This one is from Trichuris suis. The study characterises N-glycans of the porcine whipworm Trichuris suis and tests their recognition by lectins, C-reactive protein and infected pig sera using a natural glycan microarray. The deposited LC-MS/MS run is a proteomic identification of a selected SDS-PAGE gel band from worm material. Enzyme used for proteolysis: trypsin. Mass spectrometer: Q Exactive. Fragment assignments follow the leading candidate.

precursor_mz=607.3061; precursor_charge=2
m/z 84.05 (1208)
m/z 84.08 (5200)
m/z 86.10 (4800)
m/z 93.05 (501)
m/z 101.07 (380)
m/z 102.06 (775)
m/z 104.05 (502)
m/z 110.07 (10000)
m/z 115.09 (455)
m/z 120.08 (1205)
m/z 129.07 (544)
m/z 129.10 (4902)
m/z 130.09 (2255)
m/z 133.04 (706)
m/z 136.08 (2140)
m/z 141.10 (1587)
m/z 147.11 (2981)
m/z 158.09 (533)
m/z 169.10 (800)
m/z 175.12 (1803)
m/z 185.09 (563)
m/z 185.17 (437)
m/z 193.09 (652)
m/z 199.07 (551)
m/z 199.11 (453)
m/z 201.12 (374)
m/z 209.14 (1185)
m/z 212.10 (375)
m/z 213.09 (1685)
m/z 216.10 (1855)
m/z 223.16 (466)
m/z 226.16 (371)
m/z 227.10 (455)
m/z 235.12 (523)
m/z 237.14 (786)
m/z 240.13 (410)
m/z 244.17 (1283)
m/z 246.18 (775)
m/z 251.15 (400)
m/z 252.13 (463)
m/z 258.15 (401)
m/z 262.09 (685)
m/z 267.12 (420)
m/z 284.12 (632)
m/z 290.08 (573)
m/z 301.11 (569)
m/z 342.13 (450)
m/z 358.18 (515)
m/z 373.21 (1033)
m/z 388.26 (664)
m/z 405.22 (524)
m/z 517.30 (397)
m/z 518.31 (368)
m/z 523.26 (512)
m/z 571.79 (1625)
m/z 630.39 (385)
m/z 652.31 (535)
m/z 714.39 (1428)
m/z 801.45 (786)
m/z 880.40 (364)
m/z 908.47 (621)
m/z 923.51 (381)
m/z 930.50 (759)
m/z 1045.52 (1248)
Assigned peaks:
imm. E-H2O	84.05
imm. K-NH3	84.08
imm. L/I	86.10
imm. E	102.06
y1-H2O	129.10
y1-NH3	130.09
a2	141.10
y1	147.11
b2	169.10
y2	246.18
b3	284.12
int. EGN	301.11
int. PDE	342.13
y4	388.26
y5	517.30
y10++	523.26
y11++	571.79
y6	630.39
y8	801.45
y9	930.50
y10	1045.52
Rank 1: APDEGNLEAAVK [0.99]
Modifications: none | Theoretical neutral mass: 1212.5986 Da | Mass error: -0.8 ppm | Explained intensity: 45% | Cleavages seen: 9 of 11 | Measured neutral mass: 1212.598 Da